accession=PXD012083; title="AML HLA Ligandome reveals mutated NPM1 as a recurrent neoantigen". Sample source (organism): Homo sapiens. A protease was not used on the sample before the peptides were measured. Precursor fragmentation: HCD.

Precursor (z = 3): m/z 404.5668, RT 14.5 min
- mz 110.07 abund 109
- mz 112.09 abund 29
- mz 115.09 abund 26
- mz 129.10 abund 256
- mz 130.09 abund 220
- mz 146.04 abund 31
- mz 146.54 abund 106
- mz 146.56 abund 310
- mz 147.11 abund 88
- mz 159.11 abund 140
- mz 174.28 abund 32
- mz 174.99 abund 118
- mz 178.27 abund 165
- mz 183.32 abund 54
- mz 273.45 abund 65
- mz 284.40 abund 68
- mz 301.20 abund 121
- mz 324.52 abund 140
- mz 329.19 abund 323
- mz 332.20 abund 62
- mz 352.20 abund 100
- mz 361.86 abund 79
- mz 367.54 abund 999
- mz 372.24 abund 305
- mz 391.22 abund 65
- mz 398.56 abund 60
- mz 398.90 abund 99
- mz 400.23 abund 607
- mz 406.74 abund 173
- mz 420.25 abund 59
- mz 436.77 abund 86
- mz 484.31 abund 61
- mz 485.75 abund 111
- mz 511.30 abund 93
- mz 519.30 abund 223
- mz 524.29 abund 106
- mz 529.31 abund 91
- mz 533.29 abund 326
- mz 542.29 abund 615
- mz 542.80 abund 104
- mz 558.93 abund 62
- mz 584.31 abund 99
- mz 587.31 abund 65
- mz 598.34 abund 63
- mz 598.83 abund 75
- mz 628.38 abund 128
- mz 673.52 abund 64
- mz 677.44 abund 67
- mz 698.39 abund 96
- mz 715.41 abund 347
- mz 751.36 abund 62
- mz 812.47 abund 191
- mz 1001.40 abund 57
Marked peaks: 112.09 is Imm-R-NH3; 129.10 is y1-H2O; 130.09 is y1-NH3; 147.11 is y1; 301.20 is a3; 329.19 is b3; 372.24 is a4; 398.56 is prec-H2O 3+; 398.90 is prec-NH3 3+; 400.23 is b4; 406.74 is y7 2+; 420.25 is b8 2+; 511.30 is y4-H2O; 519.30 is y10-H2O 2+; 524.29 is b10-H2O 2+; 529.31 is y4; 533.29 is b10 2+; 584.31 is b6; 628.38 is y5; 698.39 is y6-NH3; 715.41 is y6; 812.47 is y7
Call: RTAAPSVRPEK (almost certain)
Elemental formula: C51H90N18O16 | Error: +0.3 ppm | Matched intensity: 49% | Bonds covered: 7 of 10 | Species: Homo sapiens | Precursor neutral mass: 1210.679 Da | Stretches of unproven order: R1-A3, P9-E10